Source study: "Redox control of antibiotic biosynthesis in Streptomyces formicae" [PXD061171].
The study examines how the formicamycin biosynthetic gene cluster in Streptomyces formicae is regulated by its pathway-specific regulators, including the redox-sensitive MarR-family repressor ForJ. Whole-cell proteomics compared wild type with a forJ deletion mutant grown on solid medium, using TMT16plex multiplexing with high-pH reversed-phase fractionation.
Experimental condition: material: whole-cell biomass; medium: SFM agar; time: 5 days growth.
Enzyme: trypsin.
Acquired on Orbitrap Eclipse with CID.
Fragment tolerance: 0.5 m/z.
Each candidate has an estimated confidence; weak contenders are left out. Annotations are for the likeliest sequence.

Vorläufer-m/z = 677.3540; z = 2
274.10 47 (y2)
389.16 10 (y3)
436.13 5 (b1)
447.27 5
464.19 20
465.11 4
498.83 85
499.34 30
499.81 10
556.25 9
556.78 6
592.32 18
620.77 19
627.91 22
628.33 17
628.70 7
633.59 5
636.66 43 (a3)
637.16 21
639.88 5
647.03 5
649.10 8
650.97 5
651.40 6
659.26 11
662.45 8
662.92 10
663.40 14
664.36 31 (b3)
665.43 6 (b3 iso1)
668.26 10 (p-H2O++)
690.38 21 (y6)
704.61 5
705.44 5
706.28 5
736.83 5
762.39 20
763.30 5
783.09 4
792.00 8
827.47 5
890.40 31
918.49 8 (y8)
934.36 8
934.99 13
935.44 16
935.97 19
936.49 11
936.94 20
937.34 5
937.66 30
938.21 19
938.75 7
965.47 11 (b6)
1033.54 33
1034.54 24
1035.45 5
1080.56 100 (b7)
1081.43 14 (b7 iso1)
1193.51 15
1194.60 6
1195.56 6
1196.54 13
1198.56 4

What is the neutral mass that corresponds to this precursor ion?
Neutral mass: 1352.693 Da; formula: (m/z − 1.00728) × 2.

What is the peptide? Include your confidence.
(tmtpro)-MLDVSDDVR (prob. 99%)

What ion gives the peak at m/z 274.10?
Ion: y2. m/z: 274.10. Corresponds to the last 2 residues (VR), charge 1+.

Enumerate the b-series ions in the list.
b1, b3, b6 and b7.